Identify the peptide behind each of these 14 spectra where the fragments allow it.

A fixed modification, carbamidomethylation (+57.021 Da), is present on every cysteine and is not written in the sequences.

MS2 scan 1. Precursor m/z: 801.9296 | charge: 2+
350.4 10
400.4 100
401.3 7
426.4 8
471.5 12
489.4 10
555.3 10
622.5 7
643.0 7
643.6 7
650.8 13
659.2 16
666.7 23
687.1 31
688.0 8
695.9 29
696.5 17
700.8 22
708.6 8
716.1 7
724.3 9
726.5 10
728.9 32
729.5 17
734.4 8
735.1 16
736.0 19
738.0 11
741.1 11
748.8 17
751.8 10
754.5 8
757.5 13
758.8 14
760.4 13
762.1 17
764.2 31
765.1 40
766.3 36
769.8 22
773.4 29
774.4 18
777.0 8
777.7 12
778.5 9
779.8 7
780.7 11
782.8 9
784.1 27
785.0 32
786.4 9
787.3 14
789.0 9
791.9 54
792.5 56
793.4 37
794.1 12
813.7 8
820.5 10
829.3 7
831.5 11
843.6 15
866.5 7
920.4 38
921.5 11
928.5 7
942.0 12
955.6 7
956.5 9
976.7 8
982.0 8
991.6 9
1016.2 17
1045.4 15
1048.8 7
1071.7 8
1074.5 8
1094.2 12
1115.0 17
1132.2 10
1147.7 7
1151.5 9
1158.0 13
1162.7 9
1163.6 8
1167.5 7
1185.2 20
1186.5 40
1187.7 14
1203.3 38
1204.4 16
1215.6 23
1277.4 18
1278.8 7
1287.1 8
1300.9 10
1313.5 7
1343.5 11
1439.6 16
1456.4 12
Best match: IVIDNQFNTSAPGVK (0.99)
Chemical formula: C71H115N19O23 | Intensity explained: 25%
Identified fragments: y4 = 400.4, y4 isotope = 401.3, b5 = 555.3, y7 = 659.2, y13 2+ = 695.9, y8 = 773.4, y8 isotope = 774.4, prec-H2O 2+ = 792.5, y9 = 920.4, y9 isotope = 921.5, b9 = 1045.4, b11-NH3 = 1186.5, y12 = 1277.4, b14-NH3 = 1439.6

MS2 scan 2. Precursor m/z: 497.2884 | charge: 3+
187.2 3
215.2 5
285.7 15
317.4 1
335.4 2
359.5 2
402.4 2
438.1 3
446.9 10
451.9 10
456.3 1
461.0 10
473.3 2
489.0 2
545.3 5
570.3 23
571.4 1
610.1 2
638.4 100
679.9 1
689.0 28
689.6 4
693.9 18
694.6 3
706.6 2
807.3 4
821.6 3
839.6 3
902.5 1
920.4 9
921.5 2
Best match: ITGEIHGLVPNALR (0.99)
Chemical formula: C66H112N20O19 | Intensity explained: 79%
Identified fragments: a2 = 187.2, b2 = 215.2, y5 2+ = 285.7, b9-H2O 2+ = 451.9, b9 2+ = 461.0, y4 = 473.3, y10 2+ = 545.3, y5 = 570.3, y5 isotope = 571.4, y12 2+ = 638.4, y13 2+ = 689.0, b8 = 821.6, y8 = 839.6, b9 = 920.4, b9 isotope = 921.5

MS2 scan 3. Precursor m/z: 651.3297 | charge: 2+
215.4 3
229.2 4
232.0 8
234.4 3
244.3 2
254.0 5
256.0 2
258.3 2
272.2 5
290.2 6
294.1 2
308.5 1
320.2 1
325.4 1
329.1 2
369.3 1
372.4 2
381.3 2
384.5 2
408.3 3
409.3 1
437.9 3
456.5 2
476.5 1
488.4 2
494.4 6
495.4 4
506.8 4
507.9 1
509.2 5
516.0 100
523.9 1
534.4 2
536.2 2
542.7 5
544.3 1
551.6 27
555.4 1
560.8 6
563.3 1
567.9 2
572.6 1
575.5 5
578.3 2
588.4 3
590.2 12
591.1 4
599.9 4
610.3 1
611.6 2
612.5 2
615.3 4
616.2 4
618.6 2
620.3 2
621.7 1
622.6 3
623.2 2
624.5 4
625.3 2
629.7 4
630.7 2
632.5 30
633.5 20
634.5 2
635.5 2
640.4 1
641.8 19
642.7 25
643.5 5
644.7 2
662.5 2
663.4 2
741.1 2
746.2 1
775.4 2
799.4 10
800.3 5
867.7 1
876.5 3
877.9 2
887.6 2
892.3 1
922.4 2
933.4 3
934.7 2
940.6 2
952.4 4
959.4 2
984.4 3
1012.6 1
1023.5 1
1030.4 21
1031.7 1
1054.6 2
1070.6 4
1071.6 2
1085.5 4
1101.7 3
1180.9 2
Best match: ISAPGTLSNGGDGR (0.99)
Chemical formula: C52H88N18O21 | Intensity explained: 38%
Identified fragments: y2 = 232.0, a3 = 244.3, b3-H2O = 254.0, b3 = 272.2, b5-H2O = 408.3, b6-H2O = 509.2, y11 2+ = 516.0, y12 2+ = 551.6, y9 = 876.5, y10 = 933.4, y11 = 1030.4, b12 = 1070.6, b12 isotope = 1071.6, y12 = 1101.7

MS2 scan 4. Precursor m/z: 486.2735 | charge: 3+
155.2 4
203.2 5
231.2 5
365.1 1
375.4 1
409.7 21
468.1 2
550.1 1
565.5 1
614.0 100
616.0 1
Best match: VMPAGTLTGVHFVK (0.60)
Identified fragments: a2 = 203.2, b2 = 231.2, y12 3+ = 409.7, y12 2+ = 614.0

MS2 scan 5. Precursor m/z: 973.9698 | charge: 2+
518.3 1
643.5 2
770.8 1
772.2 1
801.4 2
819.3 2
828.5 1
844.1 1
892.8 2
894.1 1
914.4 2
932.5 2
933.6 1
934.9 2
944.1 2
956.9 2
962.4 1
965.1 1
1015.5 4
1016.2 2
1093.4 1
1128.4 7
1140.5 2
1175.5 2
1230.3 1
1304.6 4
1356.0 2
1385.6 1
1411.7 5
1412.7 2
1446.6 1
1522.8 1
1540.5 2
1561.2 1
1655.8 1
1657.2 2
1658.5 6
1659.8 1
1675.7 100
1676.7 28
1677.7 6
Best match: YKDEPSVIGWEAANDPR (0.99)
Chemical formula: C86H127N23O29 | Intensity explained: 77%
Identified fragments: y6 = 643.5, b7-H2O = 801.4, b8-H2O = 914.4, b8 = 932.5, b8 isotope = 933.6, y9 = 1015.5, y10 = 1128.4, b10 = 1175.5, b11 = 1304.6, y13 = 1411.7, y13 isotope = 1412.7, b13 = 1446.6, b15 = 1675.7, b15 isotope = 1676.7

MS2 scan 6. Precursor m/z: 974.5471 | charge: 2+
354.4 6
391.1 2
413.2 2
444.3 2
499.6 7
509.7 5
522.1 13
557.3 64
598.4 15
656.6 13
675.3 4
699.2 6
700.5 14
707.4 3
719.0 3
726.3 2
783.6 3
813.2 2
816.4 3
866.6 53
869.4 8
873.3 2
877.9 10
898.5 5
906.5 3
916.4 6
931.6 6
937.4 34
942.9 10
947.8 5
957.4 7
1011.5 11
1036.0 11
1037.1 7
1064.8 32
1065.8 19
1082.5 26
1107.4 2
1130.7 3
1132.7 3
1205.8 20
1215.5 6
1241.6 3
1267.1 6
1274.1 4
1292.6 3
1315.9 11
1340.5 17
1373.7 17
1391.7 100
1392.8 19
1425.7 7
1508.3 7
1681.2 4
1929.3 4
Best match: SAEGVINQLVAPIVPPSTR (0.90)
Chemical formula: C86H146N24O27 | Intensity explained: 60%
Identified fragments: b5 = 444.3, y5 or b6 = 557.3, y6 = 656.6, y8 = 866.6, y9 = 937.4, b10 = 1011.5, b11-H2O = 1064.8, b11-H2O isotope = 1065.8, b11 = 1082.5, y11-NH3 = 1132.7, b13 = 1292.6, b14-H2O or y13-H2O = 1373.7, y13 = 1391.7, y13 isotope = 1392.8

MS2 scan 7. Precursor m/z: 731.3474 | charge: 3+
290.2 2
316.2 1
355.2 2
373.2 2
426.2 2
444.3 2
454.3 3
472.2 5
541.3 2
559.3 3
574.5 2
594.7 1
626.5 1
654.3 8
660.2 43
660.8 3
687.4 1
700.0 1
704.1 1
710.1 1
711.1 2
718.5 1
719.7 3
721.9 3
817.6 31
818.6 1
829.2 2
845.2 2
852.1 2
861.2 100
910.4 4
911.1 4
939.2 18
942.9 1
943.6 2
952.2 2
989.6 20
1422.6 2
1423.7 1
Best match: DVTGVSPTTM[Oxidation]RPPFGDIDDR (0.90)
Chemical formula: C92H146N26O34S | Intensity explained: 80%
Identified fragments: a5 = 444.3, b5-H2O = 454.3, b5 = 472.2, b6 = 559.3, y18 3+ = 660.2, y14 2+ = 817.6, y15 2+ = 861.2, y16 2+ = 910.4, y17 2+ = 939.2, y18 2+ = 989.6

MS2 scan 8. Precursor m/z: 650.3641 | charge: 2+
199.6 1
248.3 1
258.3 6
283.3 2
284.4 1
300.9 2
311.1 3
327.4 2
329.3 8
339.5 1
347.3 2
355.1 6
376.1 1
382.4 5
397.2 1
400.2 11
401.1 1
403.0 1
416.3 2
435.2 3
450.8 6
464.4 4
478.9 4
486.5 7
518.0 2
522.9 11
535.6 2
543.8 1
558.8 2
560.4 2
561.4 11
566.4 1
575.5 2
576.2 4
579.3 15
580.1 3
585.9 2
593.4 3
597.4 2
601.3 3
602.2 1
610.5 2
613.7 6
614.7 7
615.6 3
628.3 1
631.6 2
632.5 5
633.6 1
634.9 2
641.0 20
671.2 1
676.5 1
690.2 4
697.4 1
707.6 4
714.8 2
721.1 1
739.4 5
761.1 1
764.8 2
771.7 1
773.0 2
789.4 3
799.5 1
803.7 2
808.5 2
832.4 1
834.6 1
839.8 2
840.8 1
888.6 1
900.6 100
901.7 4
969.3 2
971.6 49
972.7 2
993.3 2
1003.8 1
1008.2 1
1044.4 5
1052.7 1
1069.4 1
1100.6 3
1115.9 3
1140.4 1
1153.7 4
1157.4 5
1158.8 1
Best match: AAGEAPIESTILK (0.99)
Chemical formula: C57H98N14O20 | Intensity explained: 57%
Identified fragments: b4-H2O = 311.1, b5 = 400.2, b5 isotope = 401.1, y8 2+ = 450.8, y9 2+ = 486.5, y5 = 561.4, y11 2+ = 579.3, prec-H2O 2+ = 641.0, b8 = 739.4, y8 = 900.6, y8 isotope = 901.7, y9 = 971.6, y9 isotope = 972.7, y10 = 1100.6, b12 = 1153.7

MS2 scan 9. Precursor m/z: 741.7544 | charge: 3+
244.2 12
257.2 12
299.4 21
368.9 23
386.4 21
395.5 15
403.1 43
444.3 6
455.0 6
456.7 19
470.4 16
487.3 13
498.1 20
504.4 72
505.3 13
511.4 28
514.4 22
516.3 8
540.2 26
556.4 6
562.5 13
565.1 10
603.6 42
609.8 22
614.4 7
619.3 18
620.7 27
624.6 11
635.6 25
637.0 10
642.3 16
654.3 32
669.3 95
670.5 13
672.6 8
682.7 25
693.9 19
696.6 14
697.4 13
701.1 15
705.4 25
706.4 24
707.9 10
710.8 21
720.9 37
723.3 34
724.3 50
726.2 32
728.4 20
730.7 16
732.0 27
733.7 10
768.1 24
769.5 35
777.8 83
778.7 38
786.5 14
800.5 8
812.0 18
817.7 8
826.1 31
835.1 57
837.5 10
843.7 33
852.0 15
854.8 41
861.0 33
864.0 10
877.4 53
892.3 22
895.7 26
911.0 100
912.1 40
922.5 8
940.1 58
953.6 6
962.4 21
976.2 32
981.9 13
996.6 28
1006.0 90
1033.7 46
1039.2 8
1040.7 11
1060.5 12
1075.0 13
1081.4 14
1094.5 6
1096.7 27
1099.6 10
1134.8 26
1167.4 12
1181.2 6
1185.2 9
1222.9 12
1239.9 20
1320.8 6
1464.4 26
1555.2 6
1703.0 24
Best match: NVNDIIAPALIQSGLTVTQQK (0.90)
Chemical formula: C97H167N27O32 | Intensity explained: 31%
Identified fragments: y2-H2O = 257.2, y3 = 403.1, b9 2+ = 455.0, y4-NH3 = 487.3, y4 = 504.4, y4 isotope = 505.3, b10 2+ = 511.4, b5 = 556.4, y5 = 603.6, b6 = 669.3, b6 isotope = 670.5, y13 2+ = 693.9, y14-H2O 2+ = 733.7, y15 2+ = 777.8, y7-NH3 = 800.5, y7 = 817.7, b8 = 837.5, b17 2+ = 861.0, b18 2+ = 911.0, y19 2+ = 1006.0, b20 2+ = 1039.2, b11 = 1134.8, y15 = 1555.2

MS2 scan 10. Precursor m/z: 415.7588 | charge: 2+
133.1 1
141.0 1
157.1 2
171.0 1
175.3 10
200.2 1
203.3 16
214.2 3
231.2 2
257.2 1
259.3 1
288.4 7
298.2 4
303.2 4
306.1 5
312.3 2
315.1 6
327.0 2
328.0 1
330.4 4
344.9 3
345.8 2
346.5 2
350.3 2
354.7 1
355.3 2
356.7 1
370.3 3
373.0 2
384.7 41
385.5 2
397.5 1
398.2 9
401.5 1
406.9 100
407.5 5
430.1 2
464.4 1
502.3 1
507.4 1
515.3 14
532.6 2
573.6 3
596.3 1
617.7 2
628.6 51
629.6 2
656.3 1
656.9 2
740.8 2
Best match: TTLNILR (0.95)
Chemical formula: C36H67N11O11 | Intensity explained: 60%
Identified fragments: y1 or a2 = 175.3, b2 = 203.3, b3-H2O = 298.2, y5 2+ = 315.1, prec-H2O 2+ = 406.9, y4 = 515.3, y5 = 628.6, y5 isotope = 629.6

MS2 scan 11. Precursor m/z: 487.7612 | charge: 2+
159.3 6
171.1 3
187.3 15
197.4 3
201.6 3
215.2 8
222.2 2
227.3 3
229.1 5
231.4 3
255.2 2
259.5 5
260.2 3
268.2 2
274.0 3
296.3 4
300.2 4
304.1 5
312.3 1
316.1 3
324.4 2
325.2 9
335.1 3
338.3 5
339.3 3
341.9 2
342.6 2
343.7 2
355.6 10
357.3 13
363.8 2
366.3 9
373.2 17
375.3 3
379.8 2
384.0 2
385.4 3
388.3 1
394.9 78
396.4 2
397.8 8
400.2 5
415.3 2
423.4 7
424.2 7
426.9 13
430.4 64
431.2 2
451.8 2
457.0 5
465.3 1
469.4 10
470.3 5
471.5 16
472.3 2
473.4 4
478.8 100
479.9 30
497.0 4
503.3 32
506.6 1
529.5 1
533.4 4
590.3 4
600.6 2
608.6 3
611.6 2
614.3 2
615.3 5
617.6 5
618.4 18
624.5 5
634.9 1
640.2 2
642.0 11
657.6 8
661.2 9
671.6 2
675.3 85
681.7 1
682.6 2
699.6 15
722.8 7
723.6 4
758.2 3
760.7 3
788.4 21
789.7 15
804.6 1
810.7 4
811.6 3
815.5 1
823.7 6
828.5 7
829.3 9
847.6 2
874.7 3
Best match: DALGDKVEK (0.99)
Chemical formula: C41H71N11O16 | Intensity explained: 54%
Identified fragments: b2 = 187.3, b3 = 300.2, b4 or y3-H2O = 357.3, y3 = 375.3, y7 2+ = 394.9, y8 2+ = 430.4, prec-H2O 2+ = 478.8, y4 = 503.3, y5 = 618.4, y6 = 675.3, b7 = 699.6, y7 = 788.4, b8 = 828.5

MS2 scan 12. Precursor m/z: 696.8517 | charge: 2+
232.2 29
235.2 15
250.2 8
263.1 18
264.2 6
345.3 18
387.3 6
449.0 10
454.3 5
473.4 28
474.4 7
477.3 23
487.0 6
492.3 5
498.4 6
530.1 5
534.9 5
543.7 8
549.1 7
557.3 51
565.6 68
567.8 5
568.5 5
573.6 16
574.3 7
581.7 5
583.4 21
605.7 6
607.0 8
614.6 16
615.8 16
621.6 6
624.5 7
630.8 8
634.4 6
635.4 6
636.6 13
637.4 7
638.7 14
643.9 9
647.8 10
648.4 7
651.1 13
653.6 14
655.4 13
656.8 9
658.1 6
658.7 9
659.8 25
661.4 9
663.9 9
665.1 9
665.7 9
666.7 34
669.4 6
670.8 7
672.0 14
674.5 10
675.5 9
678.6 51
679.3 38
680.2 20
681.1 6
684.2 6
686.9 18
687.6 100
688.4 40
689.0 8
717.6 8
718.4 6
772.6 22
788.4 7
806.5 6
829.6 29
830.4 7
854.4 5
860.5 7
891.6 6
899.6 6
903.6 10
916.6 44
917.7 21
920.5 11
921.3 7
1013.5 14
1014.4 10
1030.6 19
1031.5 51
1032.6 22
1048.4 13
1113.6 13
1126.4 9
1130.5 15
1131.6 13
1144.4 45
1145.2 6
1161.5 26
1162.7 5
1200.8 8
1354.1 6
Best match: VYVDSGNGQQIGR (0.99)
Chemical formula: C58H93N19O21 | Intensity explained: 45%
Identified fragments: y2 = 232.2, a2 = 235.2, b2 = 263.1, y3 = 345.3, y4 = 473.4, y4 isotope = 474.4, b4 = 477.3, y11 2+ = 565.6, y5-H2O = 583.4, prec-H2O 2+ = 687.6, y7 = 772.6, y8 = 829.6, y8 isotope = 830.4, y9-NH3 = 899.6, b9-NH3 = 903.6, y9 = 916.6, y9 isotope = 917.7, b9 = 920.5, y10-H2O = 1013.5, y10-H2O isotope = 1014.4, b10-H2O = 1030.6, y10 = 1031.5, y10 isotope = 1032.6, b10 = 1048.4, y11-NH3 = 1113.6, y11 = 1130.5, y11 isotope = 1131.6, b11 = 1161.5

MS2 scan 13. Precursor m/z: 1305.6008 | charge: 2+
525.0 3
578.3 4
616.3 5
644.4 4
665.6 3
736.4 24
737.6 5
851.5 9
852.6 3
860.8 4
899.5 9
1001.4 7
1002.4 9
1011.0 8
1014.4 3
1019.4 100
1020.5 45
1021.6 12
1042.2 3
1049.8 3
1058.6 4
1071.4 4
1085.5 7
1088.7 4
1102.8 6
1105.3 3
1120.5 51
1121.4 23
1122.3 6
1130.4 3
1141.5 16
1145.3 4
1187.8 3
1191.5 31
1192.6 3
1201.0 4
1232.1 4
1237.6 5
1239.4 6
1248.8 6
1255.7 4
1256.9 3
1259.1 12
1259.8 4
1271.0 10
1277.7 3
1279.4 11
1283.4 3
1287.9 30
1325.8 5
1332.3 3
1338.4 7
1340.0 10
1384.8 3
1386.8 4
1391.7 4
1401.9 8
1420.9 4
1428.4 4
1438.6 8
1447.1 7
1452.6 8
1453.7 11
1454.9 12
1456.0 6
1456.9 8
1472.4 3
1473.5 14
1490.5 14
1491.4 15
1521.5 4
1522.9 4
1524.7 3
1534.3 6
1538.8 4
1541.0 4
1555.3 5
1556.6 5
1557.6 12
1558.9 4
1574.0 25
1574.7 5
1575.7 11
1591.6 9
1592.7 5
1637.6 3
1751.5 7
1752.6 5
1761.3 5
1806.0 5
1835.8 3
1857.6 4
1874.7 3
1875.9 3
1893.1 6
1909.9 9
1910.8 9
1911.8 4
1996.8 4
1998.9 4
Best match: ISVQDASGTNNANFATPADGTSGQMR (0.99)
Chemical formula: C105H168N34O42S | Intensity explained: 49%
Identified fragments: y5 = 578.3, y7 = 736.4, y7 isotope = 737.6, y8 = 851.5, y8 isotope = 852.6, y10-H2O = 1001.4, y10-NH3 = 1002.4, y10 = 1019.4, y10 isotope = 1020.5, y11 = 1120.5, y11 isotope = 1121.4, a12 = 1130.4, b12-NH3 = 1141.5, y12 = 1191.5, y12 isotope = 1192.6, y14 = 1452.6, b15-NH3 = 1473.5, b15 = 1490.5, b15 isotope = 1491.4, b16-NH3 = 1574.7, b16 = 1591.6, b16 isotope = 1592.7, y18-NH3 = 1835.8, y19 = 1909.9, y19 isotope = 1910.8, y20 = 1996.8

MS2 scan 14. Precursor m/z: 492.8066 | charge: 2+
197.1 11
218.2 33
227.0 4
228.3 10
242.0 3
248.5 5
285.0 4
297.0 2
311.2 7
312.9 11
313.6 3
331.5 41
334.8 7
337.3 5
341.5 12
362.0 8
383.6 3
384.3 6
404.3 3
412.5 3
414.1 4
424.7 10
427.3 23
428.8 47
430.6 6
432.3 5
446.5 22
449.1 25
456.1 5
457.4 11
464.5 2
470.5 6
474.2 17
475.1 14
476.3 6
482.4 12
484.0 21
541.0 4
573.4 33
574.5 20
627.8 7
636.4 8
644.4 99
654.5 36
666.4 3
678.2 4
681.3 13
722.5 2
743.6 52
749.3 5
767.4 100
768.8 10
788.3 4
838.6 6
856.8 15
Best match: AGIVAELLAK (0.99)
Chemical formula: C45H81N11O13 | Intensity explained: 64%
Identified fragments: y2 = 218.2, b3 = 242.0, y3 = 331.5, b4 = 341.5, b5 = 412.5, y4-NH3 = 427.3, y8 2+ = 428.8, y9 2+ = 457.4, prec-H2O 2+ = 484.0, y5 = 573.4, b7-H2O = 636.4, y6 = 644.4, b7 = 654.5, y7 = 743.6, b8 = 767.4, y8 = 856.8

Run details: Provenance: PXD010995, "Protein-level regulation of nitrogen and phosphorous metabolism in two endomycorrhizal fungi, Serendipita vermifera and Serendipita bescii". The sample was prepared from Serendipita vermifera MAFF 305830. Digestion of the proteins employed trypsin. Fragments were measured at unit resolution, so match them within 0.5 m/z.